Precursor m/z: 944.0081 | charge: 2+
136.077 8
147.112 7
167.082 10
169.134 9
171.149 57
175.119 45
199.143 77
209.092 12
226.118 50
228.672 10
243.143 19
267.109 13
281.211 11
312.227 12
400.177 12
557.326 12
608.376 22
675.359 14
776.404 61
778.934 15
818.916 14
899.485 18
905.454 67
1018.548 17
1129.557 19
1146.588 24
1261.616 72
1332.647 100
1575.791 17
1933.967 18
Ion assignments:
mz,ion
175.119,y1 +R
675.359,y5
776.404,y6 +T
905.454,y7 +E
1018.548,y8 +I
1146.588,y9 +Q
1261.616,y10 +D
1332.647,y11 +A
1575.791,y13 +N(+0.98)K
199.143,b2 +VV
312.227,b3 +L
1129.557,y9-NH3
608.376,b6-H2O
171.149,a2
Interpretation: VVLN(+0.98)KADQIETQQLMR
Estimated confidence: likely, 65%
Not ruled out: VVLNKADQIETQQLMR as its M+1 isotope (unlikely, 25%)
Precursor neutral mass: 1886.002 Da

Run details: Sample: Homo sapiens. Recorded for this sample: material: colon mucosa biopsy; clinical group: rheumatoid arthritis, gastrointestinal healthy; method: label-free LC-MS/MS, Q Exactive Plus, positive DDA. The proteins had been digested by trypsin. Fragmentation method: HCD.